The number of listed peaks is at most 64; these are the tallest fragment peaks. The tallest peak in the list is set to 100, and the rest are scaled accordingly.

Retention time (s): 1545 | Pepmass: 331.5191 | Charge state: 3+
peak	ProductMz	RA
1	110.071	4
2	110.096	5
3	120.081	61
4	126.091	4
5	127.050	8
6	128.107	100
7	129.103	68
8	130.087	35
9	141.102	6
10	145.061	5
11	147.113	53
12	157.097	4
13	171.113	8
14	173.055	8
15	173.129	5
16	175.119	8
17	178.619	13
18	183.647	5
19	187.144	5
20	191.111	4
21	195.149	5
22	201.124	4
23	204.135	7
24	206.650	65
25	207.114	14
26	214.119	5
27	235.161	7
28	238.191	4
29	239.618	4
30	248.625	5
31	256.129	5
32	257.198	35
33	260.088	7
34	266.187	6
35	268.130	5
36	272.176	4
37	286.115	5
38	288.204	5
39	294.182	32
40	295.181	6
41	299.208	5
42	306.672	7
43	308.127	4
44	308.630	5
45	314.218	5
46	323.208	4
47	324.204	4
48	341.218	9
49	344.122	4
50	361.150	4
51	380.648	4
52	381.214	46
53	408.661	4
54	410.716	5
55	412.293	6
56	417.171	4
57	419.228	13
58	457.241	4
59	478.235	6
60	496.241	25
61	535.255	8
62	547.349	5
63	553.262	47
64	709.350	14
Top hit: [Acetyl]-LKGVGDSFK
ID confidence: 0.99
PTMs: acetylation on the N-terminus
Error: +1.6 ppm
Backbone bonds with an ion: 8 of 8
Source protein: Hypoxia up-regulated protein 1 (HYOU1, Q9Y4L1)
Location: 521-529
Order not fixed by the main ion series: none
Peak annotations: 120.081 is immonium F | 128.107 is a1 | 129.103 is y1-H2O | 130.087 is y1-NH3 | 145.061 is internal GD-CO | 147.113 is y1 | 157.097 is internal GV | 171.113 is b3^2+ | 173.055 is internal GD | 191.111 is y3^2+ | 214.119 is internal GVG | 239.618 is y4-H2O^2+ | 248.625 is y4^2+ | 260.088 is internal GDS | 266.187 is b2-H2O | 268.130 is y5-H2O^2+ | 294.182 is y2 | 306.672 is b6^2+ | 323.208 is b3-H2O | 341.218 is b3 | 381.214 is y3 | 410.716 is y8-NH3^2+ | 419.228 is y8^2+ | 478.235 is y4-H2O | 496.241 is y4 | 535.255 is y5-H2O | 553.262 is y5 | 709.350 is y7

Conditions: Organism: Homo sapiens. The enzyme used for digestion was trypsin. Fragmentation used: HCD.